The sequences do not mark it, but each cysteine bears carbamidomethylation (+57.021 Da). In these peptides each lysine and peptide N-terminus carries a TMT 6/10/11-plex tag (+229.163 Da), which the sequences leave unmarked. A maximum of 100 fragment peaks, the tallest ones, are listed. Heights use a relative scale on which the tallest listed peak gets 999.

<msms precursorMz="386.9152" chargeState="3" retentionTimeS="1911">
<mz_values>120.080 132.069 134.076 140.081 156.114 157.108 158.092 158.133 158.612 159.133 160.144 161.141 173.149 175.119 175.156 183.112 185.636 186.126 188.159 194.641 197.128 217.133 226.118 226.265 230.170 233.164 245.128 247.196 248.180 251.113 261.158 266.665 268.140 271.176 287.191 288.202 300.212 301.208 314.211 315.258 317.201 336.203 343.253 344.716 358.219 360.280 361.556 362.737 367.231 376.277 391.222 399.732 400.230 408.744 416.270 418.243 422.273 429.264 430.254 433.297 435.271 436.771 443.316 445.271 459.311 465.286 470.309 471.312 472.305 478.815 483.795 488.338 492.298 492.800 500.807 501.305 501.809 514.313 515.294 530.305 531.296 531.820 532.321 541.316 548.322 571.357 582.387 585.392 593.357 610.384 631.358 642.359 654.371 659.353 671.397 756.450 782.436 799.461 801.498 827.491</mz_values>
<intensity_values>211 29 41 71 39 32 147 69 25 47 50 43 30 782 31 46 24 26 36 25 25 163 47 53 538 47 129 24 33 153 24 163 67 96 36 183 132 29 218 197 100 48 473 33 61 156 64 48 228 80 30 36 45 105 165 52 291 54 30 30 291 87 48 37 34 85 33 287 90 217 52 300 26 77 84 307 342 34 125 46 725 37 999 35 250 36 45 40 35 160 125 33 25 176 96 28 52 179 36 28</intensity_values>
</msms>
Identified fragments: immonium F 120.080, y1-H2O 157.108, y1-NH3 158.092, y1 175.119, PF-CO internal 217.133, tag ion 230.170, FL-CO internal 233.164, PF internal 245.128, FL internal 261.158, y4²⁺ 266.665, y2-NH3 271.176, y2 288.202, b3²⁺ 314.211, a1 315.258, y5-NH3²⁺ 336.203, b1 343.253, y5²⁺ 344.716, b4²⁺ 362.737, y6-NH3²⁺ 400.230, y6²⁺ 408.744, y3-NH3 418.243, y3 435.271, a2 443.316, b2 471.312, y4-H2O 514.313, y4-NH3 515.294, y4 532.321, b3-NH3 610.384, y5-NH3 671.397, y6-NH3 799.461
Potential peptides:
1) LQRPFLR | 0.99
Mods: only the fixed ones | Monoisotopic mass: 1157.7236 Da | Mass error: +0.1 ppm | Matched intensity: 49% | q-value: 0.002 | Protein's organism: Homo sapiens | Order not fixed by the main ion series: none

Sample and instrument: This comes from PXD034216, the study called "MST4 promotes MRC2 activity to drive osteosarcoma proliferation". organism=Homo sapiens. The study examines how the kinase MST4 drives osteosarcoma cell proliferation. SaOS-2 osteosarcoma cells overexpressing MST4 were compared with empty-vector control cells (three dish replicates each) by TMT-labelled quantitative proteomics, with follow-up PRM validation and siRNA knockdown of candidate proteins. Recorded for this sample: strain: SaOS-2; material: osteosarcoma cells; tmt mix: MST4 overexpression and empty vector control, three replicates each. Proteolysis: trypsin. Mass spectrometer Orbitrap Fusion, fragmentation HCD.